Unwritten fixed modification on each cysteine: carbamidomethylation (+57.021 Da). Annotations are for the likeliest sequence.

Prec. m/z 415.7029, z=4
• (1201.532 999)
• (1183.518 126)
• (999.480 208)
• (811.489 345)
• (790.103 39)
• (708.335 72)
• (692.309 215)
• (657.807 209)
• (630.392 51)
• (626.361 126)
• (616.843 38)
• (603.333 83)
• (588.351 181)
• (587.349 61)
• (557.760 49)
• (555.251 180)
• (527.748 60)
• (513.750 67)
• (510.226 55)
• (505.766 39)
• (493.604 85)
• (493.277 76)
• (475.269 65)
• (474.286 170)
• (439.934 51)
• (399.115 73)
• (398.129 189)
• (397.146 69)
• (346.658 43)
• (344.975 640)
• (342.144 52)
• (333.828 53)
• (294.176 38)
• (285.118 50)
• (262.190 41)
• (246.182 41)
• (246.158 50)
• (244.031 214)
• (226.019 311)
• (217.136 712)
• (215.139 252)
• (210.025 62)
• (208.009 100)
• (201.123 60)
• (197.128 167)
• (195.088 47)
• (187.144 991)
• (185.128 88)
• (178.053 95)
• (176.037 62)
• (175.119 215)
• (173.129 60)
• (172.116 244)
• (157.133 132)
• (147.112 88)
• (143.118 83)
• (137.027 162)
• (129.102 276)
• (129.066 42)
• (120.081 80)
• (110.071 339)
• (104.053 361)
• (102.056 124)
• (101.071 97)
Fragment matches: 285.118 [y2 +HE]; 342.144 [y3 +G]; 555.251 [y6 +GGV]; 692.309 [y7 +H]; 346.658 [y7^2+]; 999.480 [y10 +GHL]; 333.828 [y10^3+]; 557.760 [y11^2+ +D]; 1201.532 [y12 +S]; 657.807 [y13^2+ +L]; 708.335 [y14^2+ +T]; 1183.518 [y12-H2O]; 217.136 [a2]; 397.146 [int(SDGH)]; 102.056 [immonium E]; 104.053 [immonium M]; 110.071 [immonium H]
Rank 1: MLTLSDGHLHGGVGHE
Match confidence: 99%
PTMs: none
Formula: C70H110N22O23S
Calculated monoisotopic mass: 1658.7835 Da
Intensity explained: 37%
Cleavages seen: 9 of 15
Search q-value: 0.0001
Protein match: Cell division ATP-binding protein FtsE (ftsE, P0A9R9)
Protein's organism: Escherichia coli
Measured neutral mass: 1658.782 Da
Residues whose order the peaks leave open: M1-L2, G7-L9, G11-V13, H15-E16

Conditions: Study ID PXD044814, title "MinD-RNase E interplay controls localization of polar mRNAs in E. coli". The sample material stems from Escherichia coli. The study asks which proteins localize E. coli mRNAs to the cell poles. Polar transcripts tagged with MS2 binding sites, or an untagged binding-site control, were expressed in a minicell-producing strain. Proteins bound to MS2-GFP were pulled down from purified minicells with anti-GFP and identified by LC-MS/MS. Recorded for this sample: strain: chi1488 (minicell-producing); material: minicells (cell poles); extract: anti-GFP pull-down of MS2-GFP-bound RNA, on-bead tryptic digest. Proteins were cut into peptides with trypsin. Mass spectrometer used: Q Exactive Plus. Fragment m/z values are singly charged equivalents where a charge could be assigned, and as recorded otherwise.